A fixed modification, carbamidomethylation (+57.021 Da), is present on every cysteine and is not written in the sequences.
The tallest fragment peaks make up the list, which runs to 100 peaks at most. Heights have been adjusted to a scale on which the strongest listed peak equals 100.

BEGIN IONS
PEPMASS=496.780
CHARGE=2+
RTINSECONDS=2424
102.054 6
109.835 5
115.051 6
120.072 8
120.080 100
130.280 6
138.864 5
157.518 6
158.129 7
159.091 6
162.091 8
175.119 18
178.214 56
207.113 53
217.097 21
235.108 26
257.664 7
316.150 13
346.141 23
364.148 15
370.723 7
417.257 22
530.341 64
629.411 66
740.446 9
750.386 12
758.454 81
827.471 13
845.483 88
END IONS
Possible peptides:
  FSEVLK(gg)R: 0.99
Mods: a diglycine remnant of ubiquitin on K6 | Share of listed intensity explained: 83% | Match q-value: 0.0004 | From protein: Creatine kinase B-type (CKB, P12277) | Protein's organism: Homo sapiens
Ions assigned: 102.054 = immonium E; 120.080 = immonium F; 175.119 = y1; 207.113 = a2; 217.097 = b2-H2O; 235.108 = b2; 316.150 = int(SEV); 346.141 = b3-H2O; 364.148 = b3; 370.723 = y5-H2O(2+); 417.257 = y2; 530.341 = y3; 629.411 = y4; 740.446 = y5-H2O; 758.454 = y5; 827.471 = y6-H2O; 845.483 = y6

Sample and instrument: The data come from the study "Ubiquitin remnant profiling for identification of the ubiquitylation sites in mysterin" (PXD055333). Sample species: Homo sapiens. Sample details: strain: HEK293T; material: cells; genotype: mysterin RING finger and RZ finger mutant (H4014N/H4509A) overexpression; extract: K-ε-GG ubiquitin remnant peptide enrichment. Proteolysis was carried out with trypsin. The spectra come from Orbitrap Fusion Lumos, and fragmentation was by HCD.